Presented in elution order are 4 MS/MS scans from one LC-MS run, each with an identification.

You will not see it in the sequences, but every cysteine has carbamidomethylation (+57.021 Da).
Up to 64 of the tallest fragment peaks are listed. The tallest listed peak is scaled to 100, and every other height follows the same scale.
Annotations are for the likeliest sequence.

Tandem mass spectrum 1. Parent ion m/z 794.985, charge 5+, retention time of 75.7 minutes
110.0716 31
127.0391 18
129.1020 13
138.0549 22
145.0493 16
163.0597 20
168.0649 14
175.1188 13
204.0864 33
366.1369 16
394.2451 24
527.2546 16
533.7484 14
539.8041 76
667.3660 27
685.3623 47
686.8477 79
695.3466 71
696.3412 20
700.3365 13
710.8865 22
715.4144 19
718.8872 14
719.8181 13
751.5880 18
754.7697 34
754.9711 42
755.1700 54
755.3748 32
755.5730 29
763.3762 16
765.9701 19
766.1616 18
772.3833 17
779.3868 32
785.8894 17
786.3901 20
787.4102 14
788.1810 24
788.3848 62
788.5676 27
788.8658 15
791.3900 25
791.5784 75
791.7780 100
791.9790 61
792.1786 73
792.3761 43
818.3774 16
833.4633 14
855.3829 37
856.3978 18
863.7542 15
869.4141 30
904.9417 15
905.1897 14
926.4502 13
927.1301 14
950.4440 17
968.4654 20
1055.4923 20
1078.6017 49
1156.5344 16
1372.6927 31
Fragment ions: 110.07 imm. H | 129.10 y1-H2O | 527.25 y4 | 533.75 b9²⁺ | 695.35 y6 | 754.77 y32⁵⁺ | 754.97 y32⁵⁺+i | 755.17 y32⁵⁺+2i | 755.37 y32⁵⁺+3i | 779.39 y20³⁺ | 791.39 p-H2O⁵⁺ | 791.58 p-NH3⁵⁺ | 791.78 p-NH3⁵⁺+i | 791.98 p-NH3⁵⁺+2i | 792.18 p-NH3⁵⁺+3i | 818.38 b14²⁺ | 855.38 y7 | 926.45 y24³⁺ | 950.44 y8-H2O | 968.47 y8 | 1055.49 y9 | 1156.53 y10
Candidate: NSHQNKGHYQNVVEVREEHSSKVQTSLCPAHQDK [probable]
Formula: C165H260N56O57S | Cleavages seen: 10 of 33 | Species: Homo sapiens | Neutral mass: 3969.889 Da | Stretches of unproven order: N1-S2, H3-Y9, N11-E14, V15-Q24, P29-A30, H31-K34

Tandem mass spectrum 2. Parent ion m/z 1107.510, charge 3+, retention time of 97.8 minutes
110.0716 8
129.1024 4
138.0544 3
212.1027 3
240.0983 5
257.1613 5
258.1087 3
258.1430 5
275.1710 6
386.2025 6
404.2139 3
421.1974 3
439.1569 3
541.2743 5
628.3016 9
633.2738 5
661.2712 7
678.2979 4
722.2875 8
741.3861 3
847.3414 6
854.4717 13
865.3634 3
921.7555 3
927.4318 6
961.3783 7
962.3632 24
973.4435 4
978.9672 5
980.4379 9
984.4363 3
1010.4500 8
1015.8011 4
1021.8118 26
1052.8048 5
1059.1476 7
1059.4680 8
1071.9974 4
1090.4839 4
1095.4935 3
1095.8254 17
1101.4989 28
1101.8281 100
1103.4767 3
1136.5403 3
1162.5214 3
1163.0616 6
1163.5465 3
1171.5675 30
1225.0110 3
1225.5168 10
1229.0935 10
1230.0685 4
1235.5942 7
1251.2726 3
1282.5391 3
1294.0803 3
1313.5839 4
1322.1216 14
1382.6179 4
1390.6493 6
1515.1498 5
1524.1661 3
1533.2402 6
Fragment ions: 110.07 imm. H | 129.10 y1-H2O | 240.10 b2-H2O | 257.16 y2-H2O | 258.11 b2 | 258.14 y2-NH3 | 275.17 y2 | 386.20 y3-H2O | 404.21 y3 | 421.20 internal PWH | 439.16 internal HGEN(deam) | 541.27 y4 | 628.30 y5 | 661.27 b5-NH3 | 678.30 b5 | 722.29 internal PWHGEN(deam) | 741.39 y6 | 847.34 b7-NH3 | 854.47 y7 | 961.38 b8-H2O | 962.36 b8-NH3 | 978.97 y17²⁺ | 1021.81 y27³⁺ | 1072.00 y19²⁺ | 1101.50 p-H2O³⁺ | 1101.83 p-NH3³⁺ | 1103.48 b20-H2O²⁺ | 1163.06 y21-NH3²⁺ | 1171.57 y21²⁺ | 1225.01 b22-H2O²⁺ | 1225.52 b22-NH3²⁺ | 1229.09 y22²⁺ | 1313.58 y24-NH3²⁺ | 1322.12 y24²⁺ | 1390.65 b25²⁺ | 1515.15 b27-NH3²⁺
Candidate: QEPWHGEN(deam)AKGESGQSTNREQDLLSHEQK [probable]
Formula: C137H210N44O53 | Cleavages seen: 12 of 28 | Species: Homo sapiens | Neutral mass: 3319.508 Da | Stretches of unproven order: Q1-E2, P3-H5, G6-E7, A9-K10, G11-E12, S13-D22, Q28-K29

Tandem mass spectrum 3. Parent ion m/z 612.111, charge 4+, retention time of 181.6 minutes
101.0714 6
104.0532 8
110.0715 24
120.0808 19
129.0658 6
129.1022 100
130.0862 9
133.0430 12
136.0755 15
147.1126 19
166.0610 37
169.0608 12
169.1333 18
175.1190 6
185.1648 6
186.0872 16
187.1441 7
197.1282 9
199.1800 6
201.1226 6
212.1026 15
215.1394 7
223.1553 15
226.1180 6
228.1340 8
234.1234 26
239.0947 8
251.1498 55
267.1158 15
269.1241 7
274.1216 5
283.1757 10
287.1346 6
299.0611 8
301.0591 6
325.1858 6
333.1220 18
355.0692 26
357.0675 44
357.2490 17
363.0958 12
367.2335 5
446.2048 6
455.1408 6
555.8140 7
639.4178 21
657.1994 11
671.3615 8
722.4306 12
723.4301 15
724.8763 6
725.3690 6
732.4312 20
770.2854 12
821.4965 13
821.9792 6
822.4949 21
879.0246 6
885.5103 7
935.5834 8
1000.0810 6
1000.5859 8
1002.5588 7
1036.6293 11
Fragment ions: 101.07 imm. Q | 110.07 imm. H | 120.08 imm. F | 129.10 y1-H2O | 130.09 y1-NH3 | 147.11 y1 | 223.16 a2 | 251.15 b2 | 283.18 internal PGK | 357.25 y3 | 639.42 y6 | 722.43 b13²⁺ | 732.43 y20³⁺ | 821.98 y15²⁺ | 1000.08 y18²⁺ | 1000.59 b9-NH3 | 1002.56 y9
Candidate: IHPVDKLTIQGLKDFTPGKPLK [probable]
Formula: C114H189N29O30 | Cleavages seen: 7 of 21 | Species: Homo sapiens | Neutral mass: 2444.415 Da | Stretches of unproven order: I1-H2, P3-V4, D5-L7, T8-K13, D14-T16, P17-K19, P20-L21

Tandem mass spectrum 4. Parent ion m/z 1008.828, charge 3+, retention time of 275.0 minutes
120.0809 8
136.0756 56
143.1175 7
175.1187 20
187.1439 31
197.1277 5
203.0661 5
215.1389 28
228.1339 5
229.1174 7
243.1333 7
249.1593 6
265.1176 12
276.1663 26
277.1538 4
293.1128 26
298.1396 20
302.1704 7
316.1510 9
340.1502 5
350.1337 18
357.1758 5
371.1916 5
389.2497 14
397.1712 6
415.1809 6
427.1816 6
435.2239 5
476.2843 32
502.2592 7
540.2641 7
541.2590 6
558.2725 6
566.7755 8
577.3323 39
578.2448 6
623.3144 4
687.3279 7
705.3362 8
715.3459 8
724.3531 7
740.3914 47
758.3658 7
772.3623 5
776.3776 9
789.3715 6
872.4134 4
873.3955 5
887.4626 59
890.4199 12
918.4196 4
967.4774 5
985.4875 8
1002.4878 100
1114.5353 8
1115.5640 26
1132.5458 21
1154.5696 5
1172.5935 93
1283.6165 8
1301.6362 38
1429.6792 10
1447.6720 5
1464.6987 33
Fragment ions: 120.08 imm. F | 136.08 imm. Y | 175.12 y1 | 187.14 a2 | 197.13 b2-H2O | 203.07 internal DS | 215.14 b2 | 228.13 internal NL | 229.12 internal ID | 243.13 internal LE | 249.16 internal LY-CO | 265.12 internal YT | 276.17 y2 | 277.15 internal LY | 293.11 internal YE | 298.14 internal IDS-H2O | 302.17 b3 | 316.15 internal IDS | 350.13 internal YEG | 357.18 internal NLE | 371.19 b4-H2O | 389.25 y3 | 415.18 internal EGID | 476.28 y4 | 577.33 y5 | 687.33 b7-H2O | 705.34 b7 | 740.39 y6 | 758.37 b8-H2O | 776.38 b8 | 872.41 b9-H2O | 873.40 b9-NH3 | 887.46 y7 | 890.42 b9 | 985.49 b10-H2O | 1002.49 y8 | 1114.54 b11-H2O | 1115.56 y9 | 1132.55 b11 | 1172.59 y10 | 1283.62 y11-H2O | 1301.64 y11 | 1429.68 b14-H2O | 1464.70 y12
Candidate: TLSSSTQANLEIDSLYEGIDFYTSITR [confident]
Formula: C132H206N32O49 | Cleavages seen: 18 of 26 | Species: Homo sapiens | Neutral mass: 3023.462 Da | Stretches of unproven order: T1-L2, S4-Q7, L10-E11, I12-L15

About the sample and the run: The sample under study is from Homo sapiens. Ejaculated human spermatozoa proteins fractionated and trypsin-digested; shotgun LC-MS/MS on Q Exactive instruments, with targeted LC-SRM and immunohistochemistry validation. Conditions of this sample: material: ejaculated spermatozoa. Digestion enzyme: trypsin. Note that fragmentation was by HCD.